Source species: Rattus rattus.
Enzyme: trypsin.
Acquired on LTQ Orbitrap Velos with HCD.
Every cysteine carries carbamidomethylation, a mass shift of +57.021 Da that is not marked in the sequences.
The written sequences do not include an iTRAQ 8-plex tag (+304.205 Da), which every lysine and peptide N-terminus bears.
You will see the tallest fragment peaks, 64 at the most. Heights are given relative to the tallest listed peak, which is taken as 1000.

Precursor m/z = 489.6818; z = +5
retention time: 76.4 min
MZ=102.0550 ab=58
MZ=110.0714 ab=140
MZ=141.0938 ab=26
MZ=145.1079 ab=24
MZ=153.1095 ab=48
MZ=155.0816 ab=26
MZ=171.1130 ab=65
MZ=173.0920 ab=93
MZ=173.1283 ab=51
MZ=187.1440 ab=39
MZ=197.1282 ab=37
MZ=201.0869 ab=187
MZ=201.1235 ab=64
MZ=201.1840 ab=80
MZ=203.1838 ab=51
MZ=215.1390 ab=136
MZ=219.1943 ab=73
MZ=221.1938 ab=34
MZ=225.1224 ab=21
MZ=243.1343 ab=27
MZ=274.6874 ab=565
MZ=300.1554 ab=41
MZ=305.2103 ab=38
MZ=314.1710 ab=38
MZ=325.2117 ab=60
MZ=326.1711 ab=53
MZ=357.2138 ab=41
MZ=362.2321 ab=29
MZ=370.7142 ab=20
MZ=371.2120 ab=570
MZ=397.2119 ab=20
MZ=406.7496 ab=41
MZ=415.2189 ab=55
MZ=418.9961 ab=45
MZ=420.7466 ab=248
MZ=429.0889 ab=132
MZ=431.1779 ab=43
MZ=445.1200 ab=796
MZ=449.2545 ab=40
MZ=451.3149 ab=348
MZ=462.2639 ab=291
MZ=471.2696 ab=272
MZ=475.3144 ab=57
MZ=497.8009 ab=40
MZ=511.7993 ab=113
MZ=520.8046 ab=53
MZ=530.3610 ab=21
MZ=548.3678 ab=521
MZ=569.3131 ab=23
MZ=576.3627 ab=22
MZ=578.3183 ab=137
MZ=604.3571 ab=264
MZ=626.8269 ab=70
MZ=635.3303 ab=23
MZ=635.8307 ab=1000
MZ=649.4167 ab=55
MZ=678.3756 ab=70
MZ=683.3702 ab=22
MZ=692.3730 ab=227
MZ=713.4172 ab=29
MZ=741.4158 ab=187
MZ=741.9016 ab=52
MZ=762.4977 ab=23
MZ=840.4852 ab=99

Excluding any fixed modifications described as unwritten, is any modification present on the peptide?
The answer is no.

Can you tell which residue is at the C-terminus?
Lysine, K.

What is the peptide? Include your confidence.
GLEHVTVDDLVAEITPK
Est. probability: 0.99

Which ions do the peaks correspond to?
102.0550 [imm E] | 110.0714 [imm H] | 171.1130 [int(VA)] | 173.0920 [int(AE-CO)] | 173.1283 [int(VT-CO)] | 187.1440 [int(IT-CO)] | 197.1282 [int(IT-H2O)] | 201.0869 [int(AE)] | 201.1235 [int(VT)] | 215.1390 [int(IT)] | 225.1224 [int(LE-H2O)] | 243.1343 [int(LE)] | 274.6874 [y2(2+)] | 300.1554 [int(VAE)] | 305.2103 [cleaved tag] | 314.1710 [int(AEI)] | 325.2117 [y3(2+)] | 362.2321 [b1] | 371.2120 [b4(2+)] | 415.2189 [int(VTVD)] | 420.7466 [b5(2+)] | 431.1779 [int(TVDD)] | 451.3149 [y1] | 462.2639 [b6-H2O(2+)] | 471.2696 [b6(2+)] | 475.3144 [b2] | 511.7993 [b7-H2O(2+)] | 520.8046 [b7(2+)] | 530.3610 [y2-H2O] | 548.3678 [y2] | 569.3131 [b8-H2O(2+)] | 576.3627 [a3] | 578.3183 [b8(2+)] | 604.3571 [b3] | 626.8269 [b9-H2O(2+)] | 635.8307 [b9(2+)] | 649.4167 [y3] | 683.3702 [b10-H2O(2+)] | 692.3730 [b10(2+)] | 713.4172 [a4] | 741.4158 [b4] | 741.9016 [b11(2+)] | 762.4977 [y4] | 840.4852 [b5]